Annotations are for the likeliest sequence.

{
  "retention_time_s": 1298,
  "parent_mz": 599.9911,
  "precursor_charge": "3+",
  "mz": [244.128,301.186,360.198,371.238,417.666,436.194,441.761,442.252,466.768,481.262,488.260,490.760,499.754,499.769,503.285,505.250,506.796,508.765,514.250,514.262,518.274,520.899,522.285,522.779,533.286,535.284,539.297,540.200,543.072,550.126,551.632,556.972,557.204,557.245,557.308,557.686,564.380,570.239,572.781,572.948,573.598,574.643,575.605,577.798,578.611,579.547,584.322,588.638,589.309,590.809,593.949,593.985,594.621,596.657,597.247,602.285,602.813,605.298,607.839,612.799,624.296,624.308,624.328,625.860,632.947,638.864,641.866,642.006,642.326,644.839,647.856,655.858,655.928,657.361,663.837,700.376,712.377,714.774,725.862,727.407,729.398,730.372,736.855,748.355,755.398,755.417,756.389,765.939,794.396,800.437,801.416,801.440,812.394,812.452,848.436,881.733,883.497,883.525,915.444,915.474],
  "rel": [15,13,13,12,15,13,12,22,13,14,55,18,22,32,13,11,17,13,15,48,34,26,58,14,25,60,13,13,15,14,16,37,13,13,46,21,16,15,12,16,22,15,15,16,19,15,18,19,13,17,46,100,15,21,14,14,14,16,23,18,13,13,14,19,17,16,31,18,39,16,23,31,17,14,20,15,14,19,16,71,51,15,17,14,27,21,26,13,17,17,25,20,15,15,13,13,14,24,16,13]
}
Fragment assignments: y3 (360.198); y4 (488.260); y6 (729.398); y7 (800.437); y8 (915.474); y9²⁺ (522.285); y12²⁺ (700.376); b4 (514.262); b5 (642.326); b6 (755.398); b7 (883.497); b7²⁺ (442.252); b8²⁺ (499.769); b9²⁺ (535.284); b11²⁺ (655.858); y5-NH3 (584.322); y6-NH3 (712.377); b5-H2O (624.308); b8-H2O²⁺ (490.760); b10-NH3²⁺ (590.809); a3 (371.238); a6 (727.407); p-H2O³⁺ (593.985)
Ranked matches:
1. ELRDQIKDAQLQNAR, probability 0.99
Calculated monoisotopic mass: 1796.9493 Da | Mass error: +1.2 ppm | Intensity explained: 36% | Cleavages seen: 9 of 14 | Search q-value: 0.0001 | Source protein: Keratin, type I cytoskeletal 20 (KRT20, A6QQQ9) | Position in protein: 126-140 | Measured neutral mass: 1796.951 Da | Residues whose order the peaks leave open: E1-R3, Q10-L11, N13-R15

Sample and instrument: Sample: Bos taurus. Sample conditions: material: feces; setting: rewilded free-ranging herd, forest and coastal foraging; extract: microbial cell protein, in-gel tryptic digest. Digested with trypsin. Data acquired on timsTOF Pro.